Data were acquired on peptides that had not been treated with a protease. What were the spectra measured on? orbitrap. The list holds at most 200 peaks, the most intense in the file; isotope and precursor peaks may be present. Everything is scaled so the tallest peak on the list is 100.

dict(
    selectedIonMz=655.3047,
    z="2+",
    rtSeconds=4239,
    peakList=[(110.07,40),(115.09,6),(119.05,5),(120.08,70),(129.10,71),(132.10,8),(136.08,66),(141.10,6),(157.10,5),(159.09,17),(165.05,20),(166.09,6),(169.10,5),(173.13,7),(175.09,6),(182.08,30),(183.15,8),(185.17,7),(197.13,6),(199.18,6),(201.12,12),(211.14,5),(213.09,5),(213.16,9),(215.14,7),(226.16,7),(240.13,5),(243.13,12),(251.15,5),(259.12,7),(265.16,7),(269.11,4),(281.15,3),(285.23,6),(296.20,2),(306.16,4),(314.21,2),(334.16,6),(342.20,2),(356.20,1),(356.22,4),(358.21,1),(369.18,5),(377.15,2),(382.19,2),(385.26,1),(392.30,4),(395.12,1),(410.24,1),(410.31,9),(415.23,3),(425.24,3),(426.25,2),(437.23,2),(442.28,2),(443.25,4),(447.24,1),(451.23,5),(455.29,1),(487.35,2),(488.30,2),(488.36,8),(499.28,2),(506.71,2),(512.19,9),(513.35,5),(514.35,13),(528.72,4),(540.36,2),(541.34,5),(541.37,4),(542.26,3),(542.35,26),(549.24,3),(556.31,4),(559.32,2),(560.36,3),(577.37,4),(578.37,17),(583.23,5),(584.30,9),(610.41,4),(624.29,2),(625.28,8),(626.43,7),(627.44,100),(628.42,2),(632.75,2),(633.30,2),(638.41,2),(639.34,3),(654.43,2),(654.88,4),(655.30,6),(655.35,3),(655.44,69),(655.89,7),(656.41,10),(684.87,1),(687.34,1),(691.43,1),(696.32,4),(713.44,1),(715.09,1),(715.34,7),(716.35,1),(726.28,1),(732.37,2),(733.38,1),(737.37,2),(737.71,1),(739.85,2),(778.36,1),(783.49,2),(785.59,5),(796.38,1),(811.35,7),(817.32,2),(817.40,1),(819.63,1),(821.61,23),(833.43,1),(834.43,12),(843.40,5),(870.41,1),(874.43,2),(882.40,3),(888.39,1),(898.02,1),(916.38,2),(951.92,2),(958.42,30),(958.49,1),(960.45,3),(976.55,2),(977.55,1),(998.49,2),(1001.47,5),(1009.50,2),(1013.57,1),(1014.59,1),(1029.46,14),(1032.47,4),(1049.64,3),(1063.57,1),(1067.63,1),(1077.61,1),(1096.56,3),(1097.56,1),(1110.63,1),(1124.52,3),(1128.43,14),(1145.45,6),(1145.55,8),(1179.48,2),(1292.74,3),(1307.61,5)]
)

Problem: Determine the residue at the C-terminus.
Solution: It is tyrosine (Y).

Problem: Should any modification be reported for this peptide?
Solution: No.

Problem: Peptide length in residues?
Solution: Number of residues: 10.

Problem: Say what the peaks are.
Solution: 182.08 y1 | 281.15 y2 | 334.16 b2 | 447.24 b3 | 584.30 b4 | 715.34 b5 | 843.40 b6 | 958.42 b7 | 1029.46 b8 | 306.16 a2 | 687.34 a5 | 1001.47 a8 | 655.30 p++ | 382.19 internal-IHM | 437.23 internal-WIH | 512.19 internal-HMQD | 110.07 imm(H) | 120.08 imm(F) | 136.08 imm(Y) | 159.09 imm(W) | 716.35 b5 isotope

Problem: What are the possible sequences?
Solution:
1. FWIHMQDAVY: 99%

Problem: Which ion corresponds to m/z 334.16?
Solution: Identity of m/z 334.16: b2 - the first 2 residues (FW), charge 1+.

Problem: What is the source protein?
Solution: Lipid scramblase CLPTM1L (CLPTM1L, Q96KA5), residues 251 to 260.

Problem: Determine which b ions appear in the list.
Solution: b2, b3, b4, b5, b6, b7 and b8.

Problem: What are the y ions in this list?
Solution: y1 and y2.